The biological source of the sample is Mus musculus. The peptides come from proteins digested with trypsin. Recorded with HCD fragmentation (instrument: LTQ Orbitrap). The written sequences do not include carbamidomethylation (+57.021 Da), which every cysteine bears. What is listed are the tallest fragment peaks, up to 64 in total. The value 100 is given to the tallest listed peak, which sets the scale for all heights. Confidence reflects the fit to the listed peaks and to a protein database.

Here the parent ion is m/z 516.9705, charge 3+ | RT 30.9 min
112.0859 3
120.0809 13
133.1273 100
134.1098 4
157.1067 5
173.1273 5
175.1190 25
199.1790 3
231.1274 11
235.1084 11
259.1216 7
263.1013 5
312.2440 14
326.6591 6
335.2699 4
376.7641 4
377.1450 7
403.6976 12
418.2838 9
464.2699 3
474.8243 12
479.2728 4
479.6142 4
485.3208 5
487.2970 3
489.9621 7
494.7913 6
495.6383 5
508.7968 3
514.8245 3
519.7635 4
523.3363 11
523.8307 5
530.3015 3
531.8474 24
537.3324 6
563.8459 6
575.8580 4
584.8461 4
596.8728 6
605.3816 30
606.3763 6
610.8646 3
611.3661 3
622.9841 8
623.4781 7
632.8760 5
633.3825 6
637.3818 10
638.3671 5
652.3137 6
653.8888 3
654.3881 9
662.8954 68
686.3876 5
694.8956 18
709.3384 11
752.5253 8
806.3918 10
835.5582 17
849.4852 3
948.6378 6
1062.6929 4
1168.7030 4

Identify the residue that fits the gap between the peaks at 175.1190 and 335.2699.
The gap amounts to 160.1509; the matching residue is lysine (K) with a deuterated dimethyl label at residue mass 160.1514.

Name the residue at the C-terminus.
R (arginine).

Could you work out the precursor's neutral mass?
1547.890 Da, obtained as 3 × (m/z − 1.00728).

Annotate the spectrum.
y1 +R (175.1190); y2 +K[+32.0564] (335.2699); y4 +QK[+32.0564] (623.4781); y4++ (312.2440); y5 +E (752.5253); y5++ (376.7641); y8++ +NLM[+15.9949] (563.8459); y9++ +F (637.3818); y10++ +D (694.8956); y1-H2O (157.1067); y6-CH4SO (835.5582); y7-CH4SO (948.6378); y8-CH4SO (1062.6929); y8-CH4SO++ (531.8474); y9-CH4SO++ (605.3816); y10-CH4SO++ (662.8954); y10-NH3++ (686.3876); b2-NH3 (259.1216); a1 (133.1273); precursor-CH4SO+++ (495.6383); internal DFN (377.1450); Imm-R-NH3 (112.0859); Imm-F (120.0809)

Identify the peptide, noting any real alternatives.
[+32.0564]-QDFNLM[+15.9949]EQK[+32.0564]K[+32.0564]R
Probability: 90%

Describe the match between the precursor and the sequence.
The calculated m/z equals 516.9700; accordingly, the error equals +0.9 ppm.